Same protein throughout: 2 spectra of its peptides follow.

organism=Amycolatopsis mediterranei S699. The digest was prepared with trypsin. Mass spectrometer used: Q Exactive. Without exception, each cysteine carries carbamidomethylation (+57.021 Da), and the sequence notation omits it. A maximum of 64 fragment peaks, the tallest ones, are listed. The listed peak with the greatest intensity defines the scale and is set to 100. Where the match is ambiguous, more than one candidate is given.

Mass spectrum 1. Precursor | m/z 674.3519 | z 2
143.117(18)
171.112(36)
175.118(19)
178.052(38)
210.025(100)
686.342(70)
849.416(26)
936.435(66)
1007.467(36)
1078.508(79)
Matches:
1. VAVAASYPDDIAR [0.99]
Annotated peaks: 175.12 -> y1 +R; 686.34 -> y6; 936.44 -> y8 +SY; 1007.47 -> y9 +A; 1078.51 -> y10 +A; 171.11 -> b2 +VA; 143.12 -> a2

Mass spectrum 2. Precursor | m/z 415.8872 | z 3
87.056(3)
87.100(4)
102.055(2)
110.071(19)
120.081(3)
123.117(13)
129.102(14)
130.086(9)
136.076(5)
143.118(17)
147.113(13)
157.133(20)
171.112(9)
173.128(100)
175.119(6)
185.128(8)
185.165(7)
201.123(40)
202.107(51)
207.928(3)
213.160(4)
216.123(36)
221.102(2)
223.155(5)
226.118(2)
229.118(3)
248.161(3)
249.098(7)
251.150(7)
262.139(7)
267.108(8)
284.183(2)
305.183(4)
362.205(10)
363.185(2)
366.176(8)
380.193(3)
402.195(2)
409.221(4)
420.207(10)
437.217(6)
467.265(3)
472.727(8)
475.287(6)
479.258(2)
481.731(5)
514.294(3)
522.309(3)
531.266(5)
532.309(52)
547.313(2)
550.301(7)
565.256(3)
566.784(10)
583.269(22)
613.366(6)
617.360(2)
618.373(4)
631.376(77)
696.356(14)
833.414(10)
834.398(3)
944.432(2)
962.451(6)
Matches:
1. LAVEHIYGTDK [0.99]
Annotated peaks: 147.11 -> y1 +K; 262.14 -> y2 +D; 363.19 -> y3 +T; 420.21 -> y4 +G; 583.27 -> y5 +Y; 696.36 -> y6 +I; 833.41 -> y7 +H; 962.45 -> y8 +E; 481.73 -> y8(2+); 531.27 -> y9(2+) +V; 566.78 -> y10(2+) +A; 185.13 -> b2 +LA; 550.30 -> b5 +VEH; 129.10 -> y1-H2O; 130.09 -> y1-NH3; 402.20 -> y4-H2O; 565.26 -> y5-H2O; 472.73 -> y8-H2O(2+); 157.13 -> a2; 366.18 -> int(VEH); 380.19 -> int(EHI); 479.26 -> int(VEHI); 102.06 -> Imm-E; 110.07 -> Imm-H; 136.08 -> Imm-Y
Another precursor seems to contribute: SLVGLGGTK [z=2] - 201.12 -> b2; 248.16 -> y2; 305.18 -> y3; 362.21 -> y4; 475.29 -> y5; 532.31 -> y6; 631.38 -> y7

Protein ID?
Arylmalonate decarboxylase (RAM_40460, A0A9R0UD37).

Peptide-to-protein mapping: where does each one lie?
LAVEHIYGTDK (36-46), VAVAASYPDDIAR (126-138).

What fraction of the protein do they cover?
Out of 247 residues, 24; that is 10%.